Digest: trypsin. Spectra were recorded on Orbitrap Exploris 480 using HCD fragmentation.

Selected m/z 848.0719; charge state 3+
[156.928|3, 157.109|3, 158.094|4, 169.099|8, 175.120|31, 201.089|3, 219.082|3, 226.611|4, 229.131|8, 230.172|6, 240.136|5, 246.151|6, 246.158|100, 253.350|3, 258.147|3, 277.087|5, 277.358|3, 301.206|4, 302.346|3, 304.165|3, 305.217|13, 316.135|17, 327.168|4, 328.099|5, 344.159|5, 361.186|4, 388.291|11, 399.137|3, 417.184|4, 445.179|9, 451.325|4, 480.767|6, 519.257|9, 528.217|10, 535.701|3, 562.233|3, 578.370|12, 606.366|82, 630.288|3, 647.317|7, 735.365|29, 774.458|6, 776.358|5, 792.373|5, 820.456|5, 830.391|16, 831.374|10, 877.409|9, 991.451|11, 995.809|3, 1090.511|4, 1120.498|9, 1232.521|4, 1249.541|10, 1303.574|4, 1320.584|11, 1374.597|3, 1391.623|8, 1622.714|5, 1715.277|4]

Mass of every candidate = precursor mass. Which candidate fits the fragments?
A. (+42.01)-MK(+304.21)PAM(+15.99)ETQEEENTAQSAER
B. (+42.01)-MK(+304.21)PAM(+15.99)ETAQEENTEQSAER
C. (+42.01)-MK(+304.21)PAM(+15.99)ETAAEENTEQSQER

(+42.01)-MK(+304.21)PAM(+15.99)ETAAEENTEQSQER, choice C. The b and y ion matches total 5 for A, 6 for B and 13 for C.

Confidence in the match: almost certain
Peak identities: y1 at 175.120, y2 at 304.165, y4 at 519.257, y5 at 647.317, y6 at 776.358, y7 at 877.409, y8 at 991.451, y9 at 1120.498, y10 at 1249.541, y11 at 1320.584, y12 at 1391.623, b2 at 606.366, b4 at 774.458, y1-H2O at 157.109, y1-NH3 at 158.094, y5-NH3 at 630.288, y10-NH3 at 1232.521, y12-NH3 at 1374.597, a2 at 578.370, int PAM(+15.99) at 316.135, int QSQ at 344.159, int PAM(+15.99)E at 445.179, whole tag at 305.217